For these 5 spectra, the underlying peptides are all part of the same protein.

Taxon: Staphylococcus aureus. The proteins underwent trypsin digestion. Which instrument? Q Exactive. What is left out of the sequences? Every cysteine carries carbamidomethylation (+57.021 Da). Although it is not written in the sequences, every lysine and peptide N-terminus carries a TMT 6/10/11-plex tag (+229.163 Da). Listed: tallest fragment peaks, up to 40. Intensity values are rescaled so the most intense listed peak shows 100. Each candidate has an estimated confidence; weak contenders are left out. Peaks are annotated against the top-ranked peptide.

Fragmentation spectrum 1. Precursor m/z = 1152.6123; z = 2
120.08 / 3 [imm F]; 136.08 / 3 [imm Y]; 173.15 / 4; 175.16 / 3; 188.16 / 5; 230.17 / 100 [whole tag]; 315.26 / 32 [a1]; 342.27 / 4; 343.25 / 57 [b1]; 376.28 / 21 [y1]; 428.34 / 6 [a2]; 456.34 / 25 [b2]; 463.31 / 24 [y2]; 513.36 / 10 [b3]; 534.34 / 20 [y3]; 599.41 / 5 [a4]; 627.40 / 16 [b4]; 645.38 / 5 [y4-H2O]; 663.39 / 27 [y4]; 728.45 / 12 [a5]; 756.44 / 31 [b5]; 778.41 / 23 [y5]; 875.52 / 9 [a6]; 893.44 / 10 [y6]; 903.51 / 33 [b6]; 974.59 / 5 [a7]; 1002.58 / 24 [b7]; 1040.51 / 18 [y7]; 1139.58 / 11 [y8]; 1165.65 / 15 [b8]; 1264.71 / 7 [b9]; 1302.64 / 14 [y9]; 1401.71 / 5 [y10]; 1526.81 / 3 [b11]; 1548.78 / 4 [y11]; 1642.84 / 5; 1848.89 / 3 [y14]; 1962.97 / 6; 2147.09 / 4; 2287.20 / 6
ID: IIGNEFVYVFDDEASK (confidence 0.99)

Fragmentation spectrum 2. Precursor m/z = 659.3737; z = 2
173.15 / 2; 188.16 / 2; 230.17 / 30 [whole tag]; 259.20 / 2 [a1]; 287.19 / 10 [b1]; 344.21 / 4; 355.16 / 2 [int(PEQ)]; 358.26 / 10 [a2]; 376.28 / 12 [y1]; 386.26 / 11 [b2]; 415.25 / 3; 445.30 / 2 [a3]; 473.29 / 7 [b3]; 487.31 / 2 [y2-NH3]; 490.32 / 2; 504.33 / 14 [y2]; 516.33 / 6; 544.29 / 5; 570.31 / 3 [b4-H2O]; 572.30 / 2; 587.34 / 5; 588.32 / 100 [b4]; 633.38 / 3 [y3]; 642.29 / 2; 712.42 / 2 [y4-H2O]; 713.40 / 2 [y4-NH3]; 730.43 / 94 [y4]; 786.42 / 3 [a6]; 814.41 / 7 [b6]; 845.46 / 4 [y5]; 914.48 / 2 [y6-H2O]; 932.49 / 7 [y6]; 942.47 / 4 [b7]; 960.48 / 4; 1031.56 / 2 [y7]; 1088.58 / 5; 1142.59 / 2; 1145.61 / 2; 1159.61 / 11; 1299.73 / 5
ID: GVSDPEQK (confidence 0.99)

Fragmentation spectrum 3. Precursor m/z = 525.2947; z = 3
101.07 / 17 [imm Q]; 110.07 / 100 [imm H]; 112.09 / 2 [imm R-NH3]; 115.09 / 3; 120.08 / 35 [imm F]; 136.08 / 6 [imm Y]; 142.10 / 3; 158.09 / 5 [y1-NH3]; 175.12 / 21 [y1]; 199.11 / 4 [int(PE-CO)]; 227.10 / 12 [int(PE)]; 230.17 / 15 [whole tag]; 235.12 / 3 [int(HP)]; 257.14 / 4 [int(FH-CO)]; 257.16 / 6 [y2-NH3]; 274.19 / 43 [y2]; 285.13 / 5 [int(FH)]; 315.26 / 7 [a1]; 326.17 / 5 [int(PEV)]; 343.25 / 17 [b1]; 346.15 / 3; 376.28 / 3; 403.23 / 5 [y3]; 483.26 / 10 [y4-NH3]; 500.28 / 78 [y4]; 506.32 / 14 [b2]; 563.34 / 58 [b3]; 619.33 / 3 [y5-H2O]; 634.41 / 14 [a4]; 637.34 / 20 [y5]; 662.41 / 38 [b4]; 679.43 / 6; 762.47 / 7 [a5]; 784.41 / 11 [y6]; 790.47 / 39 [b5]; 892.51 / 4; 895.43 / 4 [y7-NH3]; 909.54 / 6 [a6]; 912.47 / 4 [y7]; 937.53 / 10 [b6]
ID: IYGVQFHPEVR (confidence 0.99)

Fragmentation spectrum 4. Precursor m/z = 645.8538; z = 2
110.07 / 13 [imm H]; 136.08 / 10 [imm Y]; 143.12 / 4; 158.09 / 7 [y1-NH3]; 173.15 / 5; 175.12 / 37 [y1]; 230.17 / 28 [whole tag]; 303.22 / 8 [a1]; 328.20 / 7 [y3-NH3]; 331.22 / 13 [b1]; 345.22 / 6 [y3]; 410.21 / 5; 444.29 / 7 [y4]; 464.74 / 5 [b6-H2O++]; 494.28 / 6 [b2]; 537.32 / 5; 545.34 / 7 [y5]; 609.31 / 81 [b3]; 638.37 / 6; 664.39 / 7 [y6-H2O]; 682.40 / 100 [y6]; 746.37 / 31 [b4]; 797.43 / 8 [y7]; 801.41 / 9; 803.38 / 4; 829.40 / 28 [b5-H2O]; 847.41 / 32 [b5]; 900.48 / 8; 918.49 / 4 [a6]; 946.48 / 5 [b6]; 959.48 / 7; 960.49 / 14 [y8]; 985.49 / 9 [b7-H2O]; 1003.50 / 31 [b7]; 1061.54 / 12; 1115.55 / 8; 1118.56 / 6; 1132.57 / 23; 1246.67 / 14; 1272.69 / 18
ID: TYDHTVGIR (confidence 0.99)

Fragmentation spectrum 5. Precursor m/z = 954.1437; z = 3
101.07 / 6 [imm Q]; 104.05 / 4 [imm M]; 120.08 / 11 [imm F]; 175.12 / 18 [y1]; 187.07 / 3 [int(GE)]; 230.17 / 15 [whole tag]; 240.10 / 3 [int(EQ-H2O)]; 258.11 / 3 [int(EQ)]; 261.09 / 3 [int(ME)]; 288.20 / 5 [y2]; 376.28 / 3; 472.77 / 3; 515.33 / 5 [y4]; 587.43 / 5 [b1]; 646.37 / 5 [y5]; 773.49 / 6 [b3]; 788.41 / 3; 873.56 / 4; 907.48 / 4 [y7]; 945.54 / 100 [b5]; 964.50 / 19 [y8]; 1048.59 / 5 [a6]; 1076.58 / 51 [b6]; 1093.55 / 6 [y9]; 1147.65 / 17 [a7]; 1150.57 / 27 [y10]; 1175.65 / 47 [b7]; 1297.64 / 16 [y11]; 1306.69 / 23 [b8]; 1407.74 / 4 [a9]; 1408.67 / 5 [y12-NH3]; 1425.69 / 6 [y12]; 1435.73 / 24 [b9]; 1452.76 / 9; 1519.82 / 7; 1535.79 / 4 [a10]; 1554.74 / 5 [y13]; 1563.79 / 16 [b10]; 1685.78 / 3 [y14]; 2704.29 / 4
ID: KGEGDMVMEQFGEGFNMNIIR (confidence 0.99)

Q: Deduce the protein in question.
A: GMP synthase [glutamine-hydrolyzing] (guaA, P64296).

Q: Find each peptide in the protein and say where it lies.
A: IYGVQFHPEVR (166-176), KGEGDMVMEQFGEGFNMNIIR (258-278), GVSDPEQK (291-298), IIGNEFVYVFDDEASK (301-316), TYDHTVGIR (453-461).

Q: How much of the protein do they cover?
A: 13% coverage, from 65 of 513 residues.